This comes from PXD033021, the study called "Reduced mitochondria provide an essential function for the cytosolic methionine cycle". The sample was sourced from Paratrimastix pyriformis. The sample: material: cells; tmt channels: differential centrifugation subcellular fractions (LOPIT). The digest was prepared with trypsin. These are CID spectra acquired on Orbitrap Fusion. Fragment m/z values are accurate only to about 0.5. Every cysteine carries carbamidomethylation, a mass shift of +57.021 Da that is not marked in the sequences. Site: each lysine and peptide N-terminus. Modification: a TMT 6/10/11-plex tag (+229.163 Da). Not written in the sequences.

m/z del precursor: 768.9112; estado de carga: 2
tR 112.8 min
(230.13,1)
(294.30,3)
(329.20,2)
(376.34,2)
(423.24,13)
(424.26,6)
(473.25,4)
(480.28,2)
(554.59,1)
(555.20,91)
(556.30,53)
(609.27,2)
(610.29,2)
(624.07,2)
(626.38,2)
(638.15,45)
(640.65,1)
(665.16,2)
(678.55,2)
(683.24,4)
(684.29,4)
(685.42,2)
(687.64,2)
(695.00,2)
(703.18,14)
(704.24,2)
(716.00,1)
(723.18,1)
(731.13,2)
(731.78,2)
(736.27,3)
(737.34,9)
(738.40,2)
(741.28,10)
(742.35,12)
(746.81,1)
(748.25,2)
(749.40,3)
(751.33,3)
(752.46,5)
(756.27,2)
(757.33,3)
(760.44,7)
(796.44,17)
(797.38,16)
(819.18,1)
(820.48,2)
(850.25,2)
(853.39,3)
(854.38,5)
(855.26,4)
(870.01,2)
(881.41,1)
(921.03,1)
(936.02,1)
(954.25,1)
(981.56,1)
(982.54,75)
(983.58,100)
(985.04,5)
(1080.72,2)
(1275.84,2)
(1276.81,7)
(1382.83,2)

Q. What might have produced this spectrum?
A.
1. QDPLLGEPPVEGG (0.99)

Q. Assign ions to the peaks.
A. 555.20 = y6 | 982.54 = b7 | 796.44 = b5 | 741.28 = y8 | 854.38 = y9 | 683.24 = b4 | 473.25 = b2 | 853.39 = b6 | 1275.84 = b10